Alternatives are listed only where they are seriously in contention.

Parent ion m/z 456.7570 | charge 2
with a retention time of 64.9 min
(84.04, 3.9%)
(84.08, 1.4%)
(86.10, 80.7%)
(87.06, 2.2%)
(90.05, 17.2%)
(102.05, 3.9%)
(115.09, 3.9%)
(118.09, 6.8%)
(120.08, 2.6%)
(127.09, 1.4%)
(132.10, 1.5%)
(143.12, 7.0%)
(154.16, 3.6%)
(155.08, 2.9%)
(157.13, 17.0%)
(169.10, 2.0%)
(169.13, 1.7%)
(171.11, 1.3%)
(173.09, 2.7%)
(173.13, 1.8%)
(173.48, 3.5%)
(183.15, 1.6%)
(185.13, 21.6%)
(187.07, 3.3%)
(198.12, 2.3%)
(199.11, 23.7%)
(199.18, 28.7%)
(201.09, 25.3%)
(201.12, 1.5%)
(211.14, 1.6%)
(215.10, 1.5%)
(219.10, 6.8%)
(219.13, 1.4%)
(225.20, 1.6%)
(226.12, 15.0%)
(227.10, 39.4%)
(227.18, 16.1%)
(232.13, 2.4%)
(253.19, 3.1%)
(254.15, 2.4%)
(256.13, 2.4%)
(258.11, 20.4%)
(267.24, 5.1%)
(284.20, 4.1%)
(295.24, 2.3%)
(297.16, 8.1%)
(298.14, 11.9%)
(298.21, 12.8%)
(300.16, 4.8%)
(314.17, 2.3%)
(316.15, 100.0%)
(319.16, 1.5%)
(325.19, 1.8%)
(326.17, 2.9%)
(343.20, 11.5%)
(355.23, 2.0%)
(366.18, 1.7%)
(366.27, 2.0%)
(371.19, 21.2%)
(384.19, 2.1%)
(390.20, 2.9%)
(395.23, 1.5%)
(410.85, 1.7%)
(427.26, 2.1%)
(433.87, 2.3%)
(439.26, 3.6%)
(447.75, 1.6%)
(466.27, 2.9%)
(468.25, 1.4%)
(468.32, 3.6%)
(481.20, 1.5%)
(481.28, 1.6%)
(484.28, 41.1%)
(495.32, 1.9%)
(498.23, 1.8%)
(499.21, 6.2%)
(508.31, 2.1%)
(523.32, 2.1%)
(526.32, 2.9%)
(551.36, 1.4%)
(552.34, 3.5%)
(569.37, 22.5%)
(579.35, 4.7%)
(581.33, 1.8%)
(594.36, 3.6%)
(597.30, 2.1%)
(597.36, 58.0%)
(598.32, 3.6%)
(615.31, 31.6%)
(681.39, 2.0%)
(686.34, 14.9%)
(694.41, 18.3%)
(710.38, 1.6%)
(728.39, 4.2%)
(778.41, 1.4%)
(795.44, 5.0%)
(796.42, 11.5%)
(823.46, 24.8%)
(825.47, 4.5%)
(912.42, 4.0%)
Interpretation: IIAEGIPEA
Posterior probability: 0.99
Molecular formula: C41H69N9O14 | Neutral mass: 911.499 Da
Ion assignments:
- 316.15: y(3)+
- 86.10: Imm-L/I
- 597.36: b(6)+
- 484.28: b(5)+
- 227.10: internal PE
- 199.18: a(2)+
- 201.09: y(2)-H2O+
- 823.46: b(8)+
- 199.11: internal PE-CO
- 569.37: a(6)+
- 371.19: internal IAEG
- 258.11: internal AEG
- 694.41: b(7)+
- 90.05: y(1)+
- 227.18: b(2)+
- 686.34: y(7)+
- 298.21: b(3)+
- 298.14: y(3)-H2O+
- 143.12: internal GI-CO
- 219.10: y(2)+
- 300.16: internal EGI
- 579.35: b(6)-H2O+
- 84.04: Imm-E-H2O
- 102.05: Imm-E
- 187.07: internal EG
- 466.27: b(5)-H2O+
- 314.17: internal IAE
- 427.26: b(4)+
- 211.14: internal IP
- 183.15: internal IP-CO
- 447.75: prec-H2O++
- 468.25: y(5)-H2O+
- 171.11: internal GI
Probable co-eluting peptide: ALLPQASNV (2+), giving y(1)+ 118.09, b(2)+ 185.13, y(2)+ 232.13, y(3)+ 319.16, y(4)+ 390.20, b(5)+ 523.32, b(6)+ 594.36, y(6)+ 615.31, b(7)+ 681.39, y(7)+ 728.39, b(8)+ 795.44

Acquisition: Species sampled: Homo sapiens. The study characterises the HLA class I immunopeptidome of an Ewing sarcoma cell line expressing HLA-A*02:01 to find presented epitopes of the tumour-associated antigen LOXHD1. Cells were analysed before and after interferon gamma exposure, and the eluted peptides were fractionated into pools before LC-MS. The sample: run type: fraction series; strain: SK-N-MC expressing HLA-A*02:01; material: cells; health: Ewing sarcoma; treatment: untreated; extract: HLA class I peptides (bb7.2 immunoprecipitation); fraction: 7. Digestion enzyme: none used. Acquisition instrument: Orbitrap Fusion.